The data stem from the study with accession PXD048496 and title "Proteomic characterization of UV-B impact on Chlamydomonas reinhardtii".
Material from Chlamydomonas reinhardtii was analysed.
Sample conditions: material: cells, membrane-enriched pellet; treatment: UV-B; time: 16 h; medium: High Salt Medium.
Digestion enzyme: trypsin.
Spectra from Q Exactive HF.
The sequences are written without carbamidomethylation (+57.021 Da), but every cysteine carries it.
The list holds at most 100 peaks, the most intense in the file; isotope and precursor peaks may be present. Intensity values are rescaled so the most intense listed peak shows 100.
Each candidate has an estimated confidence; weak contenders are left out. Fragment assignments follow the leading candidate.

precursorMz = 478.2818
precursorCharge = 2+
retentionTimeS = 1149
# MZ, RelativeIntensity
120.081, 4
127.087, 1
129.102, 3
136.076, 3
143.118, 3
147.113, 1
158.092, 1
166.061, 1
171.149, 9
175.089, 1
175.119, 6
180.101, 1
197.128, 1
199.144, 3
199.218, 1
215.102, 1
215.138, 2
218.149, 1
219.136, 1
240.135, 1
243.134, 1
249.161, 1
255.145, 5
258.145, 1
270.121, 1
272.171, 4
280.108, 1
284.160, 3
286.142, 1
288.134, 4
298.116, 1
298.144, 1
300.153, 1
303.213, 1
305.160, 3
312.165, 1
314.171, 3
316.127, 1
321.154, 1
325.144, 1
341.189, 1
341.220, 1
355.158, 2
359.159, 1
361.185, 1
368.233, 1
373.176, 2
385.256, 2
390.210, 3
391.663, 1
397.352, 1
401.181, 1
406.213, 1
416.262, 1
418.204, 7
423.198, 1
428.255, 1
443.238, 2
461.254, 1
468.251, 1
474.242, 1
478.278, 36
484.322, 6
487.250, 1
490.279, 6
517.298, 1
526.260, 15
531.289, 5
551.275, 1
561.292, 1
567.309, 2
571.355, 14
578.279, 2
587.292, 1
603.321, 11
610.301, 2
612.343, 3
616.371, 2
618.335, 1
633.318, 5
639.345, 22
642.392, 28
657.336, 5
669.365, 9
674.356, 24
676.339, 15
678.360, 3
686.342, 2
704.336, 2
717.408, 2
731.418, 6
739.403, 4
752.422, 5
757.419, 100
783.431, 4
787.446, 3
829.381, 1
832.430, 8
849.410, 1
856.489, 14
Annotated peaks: 175.119: y1, 272.171: y2, 385.256: y3, 484.322: y4, 571.355: y5, 642.392: y6, 757.419: y7, 856.489: y8, 199.144: b2, 314.171: b3, 158.092: y1-17, 255.145: y2-17, 368.233: y3-17, 739.403: y7-18, 171.149: a2, 478.278: p^2, 215.102: int VD, 240.135: int ASV-18, 258.145: int ASV
Candidates, best first:
#1 VVDASVLPR [0.99]
Chemical formula: C42H74N12O13; Monoisotopic mass: 954.5498 Da; Cleavages seen: 8 of 8; Species: Chlamydomonas reinhardtii; Order not fixed by the main ion series: none